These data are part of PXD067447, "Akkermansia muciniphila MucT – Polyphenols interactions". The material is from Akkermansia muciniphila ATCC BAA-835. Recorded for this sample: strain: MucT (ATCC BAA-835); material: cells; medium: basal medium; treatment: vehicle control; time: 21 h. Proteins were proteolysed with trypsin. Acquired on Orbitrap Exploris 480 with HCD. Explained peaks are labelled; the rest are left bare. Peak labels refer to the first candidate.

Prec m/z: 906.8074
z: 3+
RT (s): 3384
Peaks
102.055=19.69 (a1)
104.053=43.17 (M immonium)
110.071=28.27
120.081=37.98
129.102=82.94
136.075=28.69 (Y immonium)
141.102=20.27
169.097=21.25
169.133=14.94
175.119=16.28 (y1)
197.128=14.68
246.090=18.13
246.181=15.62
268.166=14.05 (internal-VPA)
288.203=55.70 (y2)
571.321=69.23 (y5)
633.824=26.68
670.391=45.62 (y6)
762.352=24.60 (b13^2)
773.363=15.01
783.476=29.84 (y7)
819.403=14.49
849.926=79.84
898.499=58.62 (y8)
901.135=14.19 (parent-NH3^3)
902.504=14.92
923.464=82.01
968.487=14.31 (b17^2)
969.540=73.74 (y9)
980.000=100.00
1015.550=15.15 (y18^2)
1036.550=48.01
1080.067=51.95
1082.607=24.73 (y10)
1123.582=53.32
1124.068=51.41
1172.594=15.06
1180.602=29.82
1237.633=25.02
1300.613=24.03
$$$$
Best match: EMLDSLGYRTLDELIADIVPADIR
Posterior probability: 90%
Formula: C119H196N30O40S; Calculated monoisotopic mass: 2717.3946 Da; Mass error: +2.1 ppm; Matched intensity: 38%; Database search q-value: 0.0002; Organism: Akkermansia muciniphila